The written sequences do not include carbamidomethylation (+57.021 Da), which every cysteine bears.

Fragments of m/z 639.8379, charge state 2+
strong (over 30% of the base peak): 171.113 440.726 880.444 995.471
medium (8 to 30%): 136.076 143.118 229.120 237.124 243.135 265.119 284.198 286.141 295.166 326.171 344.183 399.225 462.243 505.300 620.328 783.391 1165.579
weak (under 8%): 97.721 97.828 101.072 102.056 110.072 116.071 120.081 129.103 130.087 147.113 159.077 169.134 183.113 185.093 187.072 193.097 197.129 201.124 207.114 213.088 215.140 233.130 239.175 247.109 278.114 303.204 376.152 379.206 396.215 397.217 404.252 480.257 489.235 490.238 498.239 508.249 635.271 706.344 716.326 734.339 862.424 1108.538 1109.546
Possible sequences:
1) LGLDPYDTTGVK [high]
Modified residues: none
Formula: C57H91N13O20
Calculated monoisotopic mass: 1277.6503 Da
Mass error: +8.5 ppm
Backbone bonds with an ion: 10 of 11
Source protein: Uncharacterized protein (NEMVEDRAFT_v1g208016, A7S7J3)
Position in protein: 645-656
Protein's organism: Nematostella vectensis
Residues whose order the peaks leave open: G10-V11
Assigned peaks: 147.11 (y1 +K); 303.20 (y3 +GV); 404.25 (y4 +T); 505.30 (y5 +T); 620.33 (y6 +D); 783.39 (y7 +Y); 880.44 (y8 +P); 440.73 (y8++); 995.47 (y9 +D); 498.24 (y9++); 1165.58 (y11 +GL); 171.11 (b2 +LG); 284.20 (b3 +L); 399.23 (b4 +D); 129.10 (y1-H2O); 130.09 (y1-NH3); 489.24 (y9-H2O++); 143.12 (a2); 159.08 (TG internal); 185.09 (DP-CO internal); 201.12 (LD-CO internal); 213.09 (DP internal); 229.12 (LD internal); 286.14 (GLD internal); 326.17 (LDP internal); 376.15 (DPY internal); 635.27 (PYDTTG internal); 136.08 (imm. Y)

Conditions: Material from Nematostella vectensis was analysed. Experimental condition: material: whole polyps (3 females pooled); strain: North Carolina population; treatment: control (20 °C, normal conditions). Proteolysis was carried out with trypsin. The mass spectrometer used was Q Exactive, with HCD as the fragmentation method.